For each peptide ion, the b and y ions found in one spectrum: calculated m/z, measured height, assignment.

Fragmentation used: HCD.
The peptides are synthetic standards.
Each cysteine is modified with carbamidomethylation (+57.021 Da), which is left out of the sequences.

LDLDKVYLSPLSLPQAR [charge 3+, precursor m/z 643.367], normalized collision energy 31
[175.119, 9] <y1> / [229.118, 14] <b2> /
[236.137, 14] <y4^2> / [246.156, 1] <y2> /
[292.679, 1] <y5^2> / [342.202, 3] <b3> /
[374.215, 3] <y3> / [441.264, 32] <y8^2> /
[457.229, 5] <b4> / [471.267, 100] <y4> /
[484.780, 3] <y9^2> / [524.290, 3] <b9^2> /
[572.816, 7] <b10^2> / [584.352, 16] <y5> /
[629.358, 1] <b11^2> / [671.383, 96] <y6> /
[672.388, 26] <y12^2> / [672.874, 1] <b12^2> /
[684.393, 8] <b6> / [784.468, 25] <y7> /
[847.456, 12] <b7> / [850.491, 3] <y15^2> /
[881.520, 48] <y8> / [960.540, 11] <b8> /
[968.552, 10] <y9> / [1047.572, 25] <b9> /
[1081.636, 3] <y10> / [1244.700, 2] <y11> /
[1344.741, 1] <b12>

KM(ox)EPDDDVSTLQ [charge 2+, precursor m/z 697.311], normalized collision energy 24
[147.076, 100] <y1> / [260.160, 48] <y2> /
[276.138, 2] <b2> / [361.208, 8] <y3> /
[405.180, 11] <b3> / [424.161, 2] <b7^2> /
[448.240, 17] <y4> / [473.695, 19] <b8^2> /
[517.211, 3] <b9^2> / [547.309, 2] <y5> /
[567.735, 9] <b10^2> / [617.260, 2] <b5> /
[624.277, 14] <b11^2> / [662.336, 2] <y6> /
[732.287, 4] <b6> / [847.314, 12] <b7> /
[946.382, 27] <b8> / [989.442, 5] <y9> /
[1033.414, 15] <b9> / [1118.485, 2] <y10> /
[1134.462, 38] <b10> / [1247.546, 49] <b11>

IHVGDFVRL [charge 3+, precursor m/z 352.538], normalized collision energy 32
[132.102, 3] <y1> / [251.150, 77] <b2> /
[261.637, 1] <b5^2> / [267.674, 1] <y4^2> /
[288.203, 73] <y2> / [350.219, 21] <b3> /
[387.271, 100] <y3> / [407.240, 8] <b4> /
[522.267, 20] <b5> / [534.340, 18] <y4> /
[649.367, 2] <y5> / [669.336, 2] <b6> /
[706.388, 2] <y6> / [805.457, 1] <y7>